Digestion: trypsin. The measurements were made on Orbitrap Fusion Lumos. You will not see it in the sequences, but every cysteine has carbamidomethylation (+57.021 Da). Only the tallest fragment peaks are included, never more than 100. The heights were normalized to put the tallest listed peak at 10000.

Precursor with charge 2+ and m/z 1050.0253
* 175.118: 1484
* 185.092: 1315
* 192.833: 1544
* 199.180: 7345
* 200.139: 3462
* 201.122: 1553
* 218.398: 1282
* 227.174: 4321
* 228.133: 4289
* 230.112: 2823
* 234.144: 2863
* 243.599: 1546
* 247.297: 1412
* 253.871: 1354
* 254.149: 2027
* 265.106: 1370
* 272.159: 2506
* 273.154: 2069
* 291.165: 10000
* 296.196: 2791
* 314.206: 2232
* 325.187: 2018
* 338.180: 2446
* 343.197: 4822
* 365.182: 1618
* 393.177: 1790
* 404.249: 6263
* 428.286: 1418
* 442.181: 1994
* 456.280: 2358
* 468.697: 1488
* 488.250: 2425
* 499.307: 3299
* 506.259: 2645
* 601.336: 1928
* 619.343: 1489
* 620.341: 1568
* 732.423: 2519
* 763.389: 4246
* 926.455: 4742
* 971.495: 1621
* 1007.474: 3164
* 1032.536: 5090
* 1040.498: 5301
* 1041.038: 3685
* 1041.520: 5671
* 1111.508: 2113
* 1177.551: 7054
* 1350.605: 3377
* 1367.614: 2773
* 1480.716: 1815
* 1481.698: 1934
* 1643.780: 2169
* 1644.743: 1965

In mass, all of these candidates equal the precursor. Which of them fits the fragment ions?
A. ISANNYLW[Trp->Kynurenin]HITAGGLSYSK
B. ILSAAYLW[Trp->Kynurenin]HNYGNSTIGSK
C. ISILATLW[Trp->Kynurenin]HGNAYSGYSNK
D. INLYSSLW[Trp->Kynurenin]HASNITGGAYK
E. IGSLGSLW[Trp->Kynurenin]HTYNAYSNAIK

Answer: B
Ion matches (b and y): 3 for A, 14 for B, 2 for C, 1 for D and 0 for E.

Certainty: 90%
Assigned peaks: 234.144 = y2 +SK; 291.165 = y3 +G; 404.249 = y4 +I; 763.389 = y8; 926.455 = y9 +Y; 1040.498 = y10 +N; 1177.551 = y11 +H; 1480.716 = y13 +LW[Trp->Kynurenin]; 1643.780 = y14 +Y; 227.174 = b2 +IL; 314.206 = b3 +S; 456.280 = b5 +AA; 619.343 = b6 +Y; 732.423 = b7 +L; 273.154 = y3-H2O; 1350.605 = y12-NH3; 296.196 = b3-H2O; 601.336 = b6-H2O; 199.180 = a2; 428.286 = a5; 1041.520 = precursor-NH3(2+); 201.122 = LS internal; 230.112 = SAA internal; 254.149 = LSA-H2O internal; 272.159 = LSA internal; 343.197 = LSAA internal; 393.177 = SAAY internal; 442.181 = W[Trp->Kynurenin]HN internal